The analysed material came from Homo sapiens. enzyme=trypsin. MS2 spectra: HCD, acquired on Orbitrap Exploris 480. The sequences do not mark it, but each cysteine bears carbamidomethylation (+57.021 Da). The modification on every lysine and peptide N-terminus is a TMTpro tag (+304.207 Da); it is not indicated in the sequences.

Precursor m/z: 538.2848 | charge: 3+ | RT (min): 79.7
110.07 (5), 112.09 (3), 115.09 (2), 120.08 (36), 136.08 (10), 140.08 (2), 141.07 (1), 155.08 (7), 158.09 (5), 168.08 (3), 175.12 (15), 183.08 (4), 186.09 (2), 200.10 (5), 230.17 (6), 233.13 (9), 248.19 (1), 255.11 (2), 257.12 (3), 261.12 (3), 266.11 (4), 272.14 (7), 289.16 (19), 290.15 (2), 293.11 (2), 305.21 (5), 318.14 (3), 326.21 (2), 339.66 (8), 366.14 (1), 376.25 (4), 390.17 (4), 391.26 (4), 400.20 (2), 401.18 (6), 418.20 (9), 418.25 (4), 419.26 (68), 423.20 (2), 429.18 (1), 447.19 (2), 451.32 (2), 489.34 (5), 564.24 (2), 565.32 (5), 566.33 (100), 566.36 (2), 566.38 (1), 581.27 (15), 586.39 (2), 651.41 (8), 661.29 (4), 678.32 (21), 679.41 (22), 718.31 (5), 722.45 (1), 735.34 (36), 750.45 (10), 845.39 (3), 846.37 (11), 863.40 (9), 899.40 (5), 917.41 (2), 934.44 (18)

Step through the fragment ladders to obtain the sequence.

The 3+ precursor ion, m/z 538.2848, has neutral mass 1611.833 Da.

y series (read from the C-terminus; start 19.018, water plus a proton):
y1 175.12: +156.10 = R
y2 289.16: +114.04 = N
y3 418.20: +129.04 = E
y4 581.27: +163.07 = Y
y5 678.32: +97.05 = P
y6 735.34: +57.02 = G
y7 863.40: +128.06 = Q
y8 934.44: +71.04 = A
Delta (MH+ - last y): 678.40 = a gap (residues unknown)

b series read N-terminus first; origin at a proton (1.007):
b1 419.26: +418.25 = N with the terminal +304.21
b2 566.33: +147.07 = F
b3 679.41: +113.08 = L/I
b4 750.45: +71.04 = A

So the match is NFIAQGPYENR, and its mass works out to 1611.833 Da. The mass differences alone cannot distinguish L from I.

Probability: 0.99
Peak labels: 112.09 immonium R-NH3, 120.08 immonium F, 136.08 immonium Y, 155.08 int. GP, 158.09 y1-NH3, 175.12 y1, 186.09 int. QG, 200.10 int. AQ, 233.13 int. PY-CO, 257.12 int. AQG, 261.12 int. PY, 272.14 y2-NH3, 289.16 y2, 293.11 int. YE, 305.21 whole tag, 318.14 int. GPY, 339.66 y5^2+, 390.17 int. PYE, 391.26 a1, 400.20 y3-H2O, 401.18 y3-NH3, 418.20 y3, 419.26 b1, 423.20 y7-H2O^2+, 447.19 int. GPYE, 564.24 y4-NH3, 566.33 b2, 581.27 y4, 651.41 a3, 661.29 y5-NH3, 678.32 y5, 679.41 b3, 718.31 y6-NH3, 722.45 a4, 735.34 y6, 750.45 b4, 845.39 y7-H2O, 846.37 y7-NH3, 863.40 y7, 917.41 y8-NH3, 934.44 y8